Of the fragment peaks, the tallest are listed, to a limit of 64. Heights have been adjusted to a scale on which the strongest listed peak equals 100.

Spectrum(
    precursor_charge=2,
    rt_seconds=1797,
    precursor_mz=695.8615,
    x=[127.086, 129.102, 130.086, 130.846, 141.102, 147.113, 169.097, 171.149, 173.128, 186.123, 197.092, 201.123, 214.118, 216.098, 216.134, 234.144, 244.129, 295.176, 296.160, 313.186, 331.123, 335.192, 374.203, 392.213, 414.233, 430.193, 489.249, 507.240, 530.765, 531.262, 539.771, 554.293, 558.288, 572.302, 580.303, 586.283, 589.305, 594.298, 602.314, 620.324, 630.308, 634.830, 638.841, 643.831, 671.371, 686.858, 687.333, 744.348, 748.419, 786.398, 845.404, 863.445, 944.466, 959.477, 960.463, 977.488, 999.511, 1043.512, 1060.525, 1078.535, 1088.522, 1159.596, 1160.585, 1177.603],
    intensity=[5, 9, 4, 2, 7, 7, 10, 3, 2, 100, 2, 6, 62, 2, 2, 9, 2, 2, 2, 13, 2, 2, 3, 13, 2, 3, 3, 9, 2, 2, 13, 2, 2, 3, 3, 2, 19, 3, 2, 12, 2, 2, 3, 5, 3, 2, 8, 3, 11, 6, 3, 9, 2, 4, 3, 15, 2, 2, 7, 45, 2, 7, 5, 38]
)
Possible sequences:
  NVVTNDKLDGTSK, 99%
Formula: C57H99N17O23
Calculated mass: 1389.7100 Da
Precursor mass error: -1.1 ppm
Explained intensity: 86%
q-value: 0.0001
Neutral mass: 1389.708 Da
Order not shown by the fragments: none
Annotated peaks:
* 129.102 = y1-18
* 130.086 = y1-17
* 147.113 = y1
* 173.128 = internal-VT-28
* 186.123 = a2
* 197.092 = b2-17
* 201.123 = internal-VT
* 214.118 = b2
* 216.098 = internal-TN
* 216.134 = y2-18
* 234.144 = y2
* 244.129 = internal-DK
* 295.176 = b3-18
* 296.160 = b3-17
* 313.186 = b3
* 331.123 = internal-TND
* 335.192 = y3
* 374.203 = y4-18
* 392.213 = y4
* 414.233 = b4
* 430.193 = internal-VTND
* 489.249 = y9^2
* 507.240 = y5
* 530.765 = y10-18^2
* 531.262 = y10-17^2
* 539.771 = y10^2
* 580.303 = y11-18^2
* 589.305 = y11^2
* 602.314 = y6-18
* 620.324 = y6
* 638.841 = y12^2
* 686.858 = prec-18^2
* 748.419 = y7
* 863.445 = y8
* 959.477 = y9-18
* 960.463 = y9-17
* 977.488 = y9
* 999.511 = b9
* 1060.525 = y10-18
* 1078.535 = y10
* 1159.596 = y11-18
* 1160.585 = y11-17
* 1177.603 = y11

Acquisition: Sample: Marchantia polymorpha. Enzymatic digestion was performed using trypsin. The fragmentation method was HCD, and the measurements were made on Orbitrap Exploris 480.